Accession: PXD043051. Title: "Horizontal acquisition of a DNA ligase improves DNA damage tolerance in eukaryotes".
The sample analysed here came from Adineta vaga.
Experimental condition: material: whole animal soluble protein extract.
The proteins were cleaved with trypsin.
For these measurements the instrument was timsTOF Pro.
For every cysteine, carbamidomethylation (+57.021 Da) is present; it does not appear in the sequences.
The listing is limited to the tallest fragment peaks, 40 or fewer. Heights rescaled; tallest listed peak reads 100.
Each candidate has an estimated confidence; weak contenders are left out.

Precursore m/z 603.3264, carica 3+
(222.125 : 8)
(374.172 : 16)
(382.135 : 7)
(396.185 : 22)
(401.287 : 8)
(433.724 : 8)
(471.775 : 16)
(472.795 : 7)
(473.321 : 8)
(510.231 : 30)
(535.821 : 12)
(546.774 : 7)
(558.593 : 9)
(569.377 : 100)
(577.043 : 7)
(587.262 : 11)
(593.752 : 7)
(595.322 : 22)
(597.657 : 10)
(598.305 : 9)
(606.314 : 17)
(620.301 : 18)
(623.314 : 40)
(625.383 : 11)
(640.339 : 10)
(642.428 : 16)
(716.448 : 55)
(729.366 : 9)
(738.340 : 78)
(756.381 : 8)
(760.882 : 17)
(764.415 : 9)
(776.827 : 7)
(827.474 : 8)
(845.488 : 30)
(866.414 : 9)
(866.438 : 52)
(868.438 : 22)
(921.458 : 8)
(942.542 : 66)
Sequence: QGLDNLD[-18.0106]KPEFPLAIR [low, 50%]; or QGLD[-18.0106]NLDKPEFPLAIR [very low, 25%]; or anything else [very low, 25%]
The peaks do not settle the modification site.
Observed mass: 1806.957 Da
Matched peaks (first sequence): {"569.38": "y5", "716.45": "y6", "845.49": "y7", "942.54": "y8", "471.78": "y8^2", "535.82": "y9^2", "738.34": "b7", "866.44": "b8", "433.72": "b8^2", "546.77": "b10^2", "620.30": "b11^2", "760.88": "b14^2", "827.47": "y7-H2O", "396.19": "b4-H2O", "510.23": "b5-H2O", "623.31": "b6-H2O", "597.66": "p-NH3^3", "374.17": "int(PEF)"}